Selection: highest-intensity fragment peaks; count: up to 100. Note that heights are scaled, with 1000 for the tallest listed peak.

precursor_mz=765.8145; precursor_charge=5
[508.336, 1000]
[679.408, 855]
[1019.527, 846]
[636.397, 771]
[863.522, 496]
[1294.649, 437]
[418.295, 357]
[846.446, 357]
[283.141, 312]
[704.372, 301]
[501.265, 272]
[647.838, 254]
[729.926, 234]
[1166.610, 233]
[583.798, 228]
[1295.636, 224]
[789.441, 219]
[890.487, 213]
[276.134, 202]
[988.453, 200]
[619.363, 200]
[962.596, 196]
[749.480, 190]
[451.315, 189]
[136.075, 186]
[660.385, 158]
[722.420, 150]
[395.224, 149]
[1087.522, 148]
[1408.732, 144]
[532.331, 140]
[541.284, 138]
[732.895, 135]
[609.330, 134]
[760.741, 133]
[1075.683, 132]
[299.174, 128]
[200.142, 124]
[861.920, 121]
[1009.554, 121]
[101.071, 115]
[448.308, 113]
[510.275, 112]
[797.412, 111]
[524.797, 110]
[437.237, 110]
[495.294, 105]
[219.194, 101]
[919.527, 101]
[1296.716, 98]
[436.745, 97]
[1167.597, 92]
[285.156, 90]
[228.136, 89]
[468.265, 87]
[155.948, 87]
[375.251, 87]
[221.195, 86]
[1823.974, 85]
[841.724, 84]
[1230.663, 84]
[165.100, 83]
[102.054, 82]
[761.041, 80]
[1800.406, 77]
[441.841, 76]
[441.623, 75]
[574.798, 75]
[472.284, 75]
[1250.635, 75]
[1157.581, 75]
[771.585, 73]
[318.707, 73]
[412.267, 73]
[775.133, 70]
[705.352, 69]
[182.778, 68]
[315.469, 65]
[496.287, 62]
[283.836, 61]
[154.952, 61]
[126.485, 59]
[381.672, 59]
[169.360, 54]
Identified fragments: y_1+ +K(itraq8) at 451.315, y_2+ +G at 508.336, y_3+ +Q at 636.397, y_3++ at 318.707, y_4+ +I at 749.480, y_4++ at 375.251, y_5+ +N at 863.522, y_6+ +V at 962.596, y_7+ +L at 1075.683, y_10++ +PGQ at 679.408, y_11++ +T at 729.926, b_1+ +(itraq8)-I at 418.295, b_2+ +N at 532.331, b_3+ +Q at 660.385, b_4+ +E at 789.441, b_5+ +T at 890.487, b_6+ +E at 1019.527, b_7+ +F at 1166.610, b_8+ +Q at 1294.649, y_3-NH3+ at 619.363, internal-FQ at 276.134, internal-PGQ at 283.141, internal-GQV at 285.156, internal-PGQLV at 495.294, internal-PGQLVN at 609.330, Imm-Q at 101.071, Imm-E at 102.054
Match: (itraq8)-INQETEFQIGQVLNVDSFTPGQLVNIQGK(itraq8), probability 99%
Modified residues: an iTRAQ 8-plex tag on the N-terminus and an iTRAQ 8-plex tag on K29; Formula: C156[13C]14H274N44[15N]2O53; Monoisotopic mass: 3824.0570 Da; Precursor error: -5.4 ppm; Backbone bonds with an ion: 17 of 28; From protein: Large ribosomal subunit protein uL3c (rpl3, A0T0H8); Protein positions: 85-113; Protein's organism: Phaeodactylum tricornutum; Neutral mass: 3824.036 Da; Residues the ladder does not order: I9-F18, P20-Q22

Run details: Origin (species): Phaeodactylum tricornutum. Recorded for this sample: material: cells. The protease here was trypsin. MS/MS acquired on LTQ Orbitrap Velos.